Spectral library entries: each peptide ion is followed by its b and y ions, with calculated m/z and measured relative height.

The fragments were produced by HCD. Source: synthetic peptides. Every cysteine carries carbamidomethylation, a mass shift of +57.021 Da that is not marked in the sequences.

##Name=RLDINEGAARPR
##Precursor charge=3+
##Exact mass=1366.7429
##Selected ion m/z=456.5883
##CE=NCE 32
1. m/z 175.119 I 12 = y1
2. m/z 214.640 I 1 = y3^2
3. m/z 249.655 I 1 = b4^2
4. m/z 250.159 I 3 = y4^2
5. m/z 270.192 I 4 = b2
6. m/z 272.172 I 22 = y2
7. m/z 285.677 I 4 = y5^2
8. m/z 306.677 I 3 = b5^2
9. m/z 314.188 I 100 = y6^2
10. m/z 371.198 I 6 = b6^2
11. m/z 378.709 I 5 = y7^2
12. m/z 385.219 I 59 = b3
13. m/z 399.709 I 3 = b7^2
14. m/z 428.273 I 1 = y3
15. m/z 435.731 I 7 = y8^2
16. m/z 492.273 I 53 = y9^2
17. m/z 498.303 I 26 = b4
18. m/z 499.310 I 12 = y4
19. m/z 548.797 I 8 = b10^2
20. m/z 549.786 I 25 = y10^2
21. m/z 570.347 I 4 = y5
22. m/z 597.323 I 11 = b11^2
23. m/z 606.328 I 47 = y11^2
24. m/z 612.346 I 38 = b5
25. m/z 627.369 I 8 = y6
26. m/z 741.389 I 22 = b6
27. m/z 756.411 I 3 = y7
28. m/z 798.410 I 9 = b7
29. m/z 869.448 I 3 = b8
30. m/z 870.454 I 3 = y8
31. m/z 940.485 I 1 = b9

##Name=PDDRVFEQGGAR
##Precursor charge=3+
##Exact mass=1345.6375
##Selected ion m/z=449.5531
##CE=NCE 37
1. m/z 175.119 I 55 = y1
2. m/z 213.087 I 23 = b2
3. m/z 242.611 I 19 = b4^2
4. m/z 246.156 I 6 = y2
5. m/z 292.145 I 8 = b5^2
6. m/z 303.178 I 19 = y3
7. m/z 360.199 I 79 = y4
8. m/z 430.201 I 7 = b7^2
9. m/z 484.215 I 24 = b4
10. m/z 488.258 I 46 = y5
11. m/z 510.273 I 37 = y9^2
12. m/z 567.786 I 60 = y10^2
13. m/z 583.283 I 14 = b5
14. m/z 617.300 I 36 = y6
15. m/z 625.300 I 100 = y11^2
16. m/z 730.352 I 10 = b6
17. m/z 764.369 I 28 = y7
18. m/z 859.394 I 11 = b7
19. m/z 863.437 I 16 = y8
20. m/z 987.453 I 6 = b8

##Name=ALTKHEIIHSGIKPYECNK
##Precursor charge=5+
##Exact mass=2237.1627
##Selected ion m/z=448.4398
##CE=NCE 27
1. m/z 147.113 I 8 = y1
2. m/z 185.128 I 20 = b2
3. m/z 261.156 I 3 = y2
4. m/z 276.169 I 4 = b5^2
5. m/z 340.690 I 1 = b6^2
6. m/z 348.538 I 6 = b9^3
7. m/z 399.197 I 6 = y10^3
8. m/z 405.676 I 27 = y6^2
9. m/z 421.186 I 7 = y3
10. m/z 444.884 I 11 = y11^3
11. m/z 469.724 I 6 = y7^2
12. m/z 482.578 I 4 = y12^3
13. m/z 509.300 I 2 = b14^3
14. m/z 520.273 I 6 = y13^3
15. m/z 522.303 I 6 = b9^2
16. m/z 526.266 I 3 = y8^2
17. m/z 550.229 I 9 = y4
18. m/z 554.776 I 13 = y9^2
19. m/z 563.287 I 9 = y14^3
20. m/z 598.292 I 42 = y10^2
21. m/z 608.974 I 100 = y15^3
22. m/z 650.872 I 3 = b12^2
23. m/z 651.672 I 7 = y16^3
24. m/z 660.012 I 2 = b17^3
25. m/z 666.822 I 13 = y11^2
26. m/z 680.373 I 3 = b6
27. m/z 685.354 I 4 = y17^3
28. m/z 713.292 I 6 = y5
29. m/z 723.364 I 4 = y12^2
30. m/z 779.906 I 4 = y13^2
31. m/z 810.345 I 25 = y6
32. m/z 844.427 I 3 = y14^2
33. m/z 906.541 I 2 = b8
34. m/z 938.440 I 2 = y7

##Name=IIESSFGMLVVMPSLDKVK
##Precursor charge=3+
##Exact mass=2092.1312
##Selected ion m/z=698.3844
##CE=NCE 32
1. m/z 147.113 I 5 = y1
2. m/z 227.175 I 39 = b2
3. m/z 246.181 I 3 = y2
4. m/z 356.218 I 4 = b3
5. m/z 374.276 I 10 = y3
6. m/z 393.740 I 10 = y7^2
7. m/z 459.260 I 3 = y8^2
8. m/z 489.303 I 6 = y4
9. m/z 602.387 I 4 = y5
10. m/z 614.870 I 2 = y11^2
11. m/z 677.350 I 2 = b6
12. m/z 680.391 I 2 = y12^2
13. m/z 689.419 I 5 = y6
14. m/z 708.901 I 3 = y13^2
15. m/z 782.435 I 1 = y14^2
16. m/z 786.472 I 100 = y7
17. m/z 825.952 I 4 = y15^2
18. m/z 865.412 I 10 = b8
19. m/z 869.468 I 8 = y16^2
20. m/z 917.512 I 55 = y8
21. m/z 933.989 I 10 = y17^2
22. m/z 978.496 I 7 = b9
23. m/z 990.531 I 2 = y18^2
24. m/z 1016.581 I 75 = y9
25. m/z 1077.565 I 5 = b10
26. m/z 1115.649 I 45 = y10
27. m/z 1228.733 I 28 = y11
28. m/z 1359.774 I 7 = y12
29. m/z 1416.795 I 10 = y13

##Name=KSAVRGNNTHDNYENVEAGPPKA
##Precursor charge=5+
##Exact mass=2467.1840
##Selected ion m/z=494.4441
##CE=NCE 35
1. m/z 206.631 I 18 = y4^2
2. m/z 216.134 I 2 = b2
3. m/z 218.150 I 10 = y2
4. m/z 235.142 I 12 = y5^2
5. m/z 270.661 I 5 = y6^2
6. m/z 315.203 I 50 = y3
7. m/z 394.199 I 6 = b11^3
8. m/z 412.255 I 100 = y4
9. m/z 432.213 I 54 = b12^3
10. m/z 464.752 I 1 = b9^2
11. m/z 469.277 I 63 = y5
12. m/z 486.568 I 34 = b13^3
13. m/z 529.582 I 61 = b14^3
14. m/z 533.281 I 10 = b10^2
15. m/z 540.314 I 89 = y6
16. m/z 542.341 I 5 = b5
17. m/z 567.596 I 70 = b15^3
18. m/z 590.794 I 21 = b11^2
19. m/z 600.619 I 7 = b16^3
20. m/z 647.816 I 36 = b12^2
21. m/z 669.357 I 25 = y7
22. m/z 729.348 I 22 = b13^2
23. m/z 793.869 I 45 = b14^2
24. m/z 850.890 I 58 = b15^2
25. m/z 900.425 I 5 = b16^2

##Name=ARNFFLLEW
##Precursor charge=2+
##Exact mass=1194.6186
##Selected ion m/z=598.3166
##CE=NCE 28
1. m/z 205.097 I 55 = y1
2. m/z 228.146 I 1 = b2
3. m/z 318.666 I 1 = b5^2
4. m/z 334.140 I 13 = y2
5. m/z 342.188 I 1 = b3
6. m/z 375.208 I 5 = b6^2
7. m/z 431.750 I 4 = b7^2
8. m/z 447.224 I 4 = y3
9. m/z 489.257 I 3 = b4
10. m/z 496.272 I 1 = b8^2
11. m/z 560.308 I 1 = y4
12. m/z 636.325 I 16 = b5
13. m/z 707.376 I 1 = y5
14. m/z 749.409 I 53 = b6
15. m/z 862.493 I 76 = b7
16. m/z 991.536 I 100 = b8

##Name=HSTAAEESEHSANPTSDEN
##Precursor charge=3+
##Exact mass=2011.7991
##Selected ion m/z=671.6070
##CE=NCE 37
1. m/z 133.061 I 100 = y1
2. m/z 225.098 I 70 = b2
3. m/z 262.103 I 8 = y2
4. m/z 468.220 I 17 = b5
5. m/z 540.223 I 24 = b10^2
6. m/z 583.739 I 23 = b11^2
7. m/z 597.263 I 10 = b6
8. m/z 619.258 I 12 = b12^2
9. m/z 676.279 I 52 = b13^2
10. m/z 726.305 I 12 = b7
11. m/z 942.380 I 32 = b9

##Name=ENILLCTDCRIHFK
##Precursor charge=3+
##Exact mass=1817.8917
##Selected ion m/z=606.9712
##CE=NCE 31
1. m/z 147.113 I 5 = y1
2. m/z 244.093 I 27 = b2
3. m/z 294.181 I 17 = y2
4. m/z 357.177 I 9 = b3
5. m/z 430.732 I 8 = y6^2
6. m/z 431.240 I 10 = y3
7. m/z 470.261 I 1 = b4
8. m/z 488.245 I 2 = y7^2
9. m/z 538.769 I 8 = y8^2
10. m/z 618.784 I 66 = y9^2
11. m/z 675.326 I 100 = y10^2
12. m/z 700.425 I 1 = y5
13. m/z 731.868 I 69 = y11^2
14. m/z 788.410 I 23 = y12^2
15. m/z 845.432 I 4 = y13^2
16. m/z 860.456 I 9 = y6
17. m/z 975.483 I 4 = y7
18. m/z 1076.531 I 9 = y8
19. m/z 1236.561 I 6 = y9
20. m/z 1349.645 I 1 = y10

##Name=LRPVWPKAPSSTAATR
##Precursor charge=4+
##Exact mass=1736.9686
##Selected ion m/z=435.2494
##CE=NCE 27
1. m/z 174.106 I 3 = y3^2
2. m/z 175.119 I 23 = y1
3. m/z 209.624 I 8 = y4^2
4. m/z 260.148 I 6 = y5^2
5. m/z 270.192 I 12 = b2
6. m/z 276.167 I 25 = y2
7. m/z 326.700 I 16 = b5^2
8. m/z 347.204 I 100 = y3
9. m/z 349.215 I 2 = b9^3
10. m/z 367.245 I 3 = b3
11. m/z 407.236 I 6 = b11^3
12. m/z 418.241 I 89 = y4
13. m/z 431.225 I 2 = y9^2
14. m/z 466.314 I 34 = b4
15. m/z 474.793 I 21 = b8^2
16. m/z 495.272 I 2 = y10^2
17. m/z 519.289 I 17 = y5
18. m/z 523.319 I 5 = b9^2
19. m/z 543.799 I 6 = y11^2
20. m/z 566.835 I 13 = b10^2
21. m/z 606.321 I 3 = y6
22. m/z 610.351 I 10 = b11^2
23. m/z 652.393 I 59 = b5
24. m/z 660.875 I 7 = b12^2
25. m/z 861.442 I 2 = y9
26. m/z 877.541 I 3 = b7
27. m/z 948.578 I 5 = b8

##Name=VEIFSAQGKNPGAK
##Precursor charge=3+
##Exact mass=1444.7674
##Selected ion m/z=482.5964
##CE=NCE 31
1. m/z 147.113 I 29 = y1
2. m/z 218.150 I 4 = y2
3. m/z 229.118 I 76 = b2
4. m/z 275.171 I 5 = y3
5. m/z 342.202 I 4 = b3
6. m/z 372.224 I 21 = y4
7. m/z 400.225 I 9 = y8^2
8. m/z 435.743 I 17 = y9^2
9. m/z 479.259 I 54 = y10^2
10. m/z 486.267 I 11 = y5
11. m/z 552.793 I 95 = y11^2
12. m/z 586.309 I 9 = b11^2
13. m/z 609.336 I 100 = y12^2
14. m/z 614.362 I 5 = y6
15. m/z 671.383 I 30 = y7
16. m/z 673.857 I 50 = y13^2
17. m/z 775.398 I 8 = b7
18. m/z 799.442 I 16 = y8
19. m/z 870.479 I 16 = y9
20. m/z 957.511 I 25 = y10
21. m/z 1104.580 I 6 = y11

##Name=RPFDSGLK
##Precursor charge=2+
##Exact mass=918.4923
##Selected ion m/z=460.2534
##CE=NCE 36
1. m/z 147.113 I 68 = y1
2. m/z 254.161 I 7 = b2
3. m/z 258.632 I 1 = b4^2
4. m/z 260.197 I 11 = y2
5. m/z 302.148 I 2 = b5^2
6. m/z 317.218 I 5 = y3
7. m/z 330.659 I 1 = b6^2
8. m/z 382.203 I 2 = y7^2
9. m/z 401.230 I 7 = b3
10. m/z 404.250 I 27 = y4
11. m/z 516.257 I 62 = b4
12. m/z 519.277 I 3 = y5
13. m/z 603.289 I 10 = b5
14. m/z 660.310 I 100 = b6
15. m/z 666.346 I 3 = y6
16. m/z 763.398 I 8 = y7
17. m/z 773.394 I 18 = b7